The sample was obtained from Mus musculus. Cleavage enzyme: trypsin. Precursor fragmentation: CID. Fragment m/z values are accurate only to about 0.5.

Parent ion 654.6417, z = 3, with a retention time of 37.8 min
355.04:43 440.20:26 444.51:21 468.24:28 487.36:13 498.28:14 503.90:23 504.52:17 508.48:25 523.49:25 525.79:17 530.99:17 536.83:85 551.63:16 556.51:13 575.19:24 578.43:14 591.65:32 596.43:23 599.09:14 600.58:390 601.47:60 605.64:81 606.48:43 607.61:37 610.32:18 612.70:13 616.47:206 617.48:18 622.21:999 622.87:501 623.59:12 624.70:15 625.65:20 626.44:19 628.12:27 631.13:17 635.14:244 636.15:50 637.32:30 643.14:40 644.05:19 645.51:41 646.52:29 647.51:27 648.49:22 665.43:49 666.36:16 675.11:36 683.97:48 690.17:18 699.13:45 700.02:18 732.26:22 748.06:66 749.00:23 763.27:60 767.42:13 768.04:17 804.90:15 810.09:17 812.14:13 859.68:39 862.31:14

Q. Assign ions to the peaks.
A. b3 at 355.04, b4 at 468.24, y9(2+) at 508.48, y14(3+) at 536.83, b5 at 596.43, y11(2+) at 600.58, y6 or b10(2+) at 616.47, precursor-98(3+) at 622.21, y12-98(2+) at 635.14, y12(2+) at 683.97, y13(2+) at 748.06, b6 at 763.27

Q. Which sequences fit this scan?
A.
* [Gln->pyro-Glu]-QQDLKS[Phospho]PSQRDEIAGAR, probability 0.98

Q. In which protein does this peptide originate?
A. Catenin alpha-3 (Ctnna3, Q65CL1), residues 192 to 208.

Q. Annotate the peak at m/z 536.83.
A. The annotation at m/z 536.83 is y14(3+), which stands for the last 14 residues (LKSPSQRDEIAGAR), charge 3+.

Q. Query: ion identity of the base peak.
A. Peak m/z 622.21 -> precursor-98(3+): the whole peptide after loss of phosphoric acid.

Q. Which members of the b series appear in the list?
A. b3, b4, b5 and b6.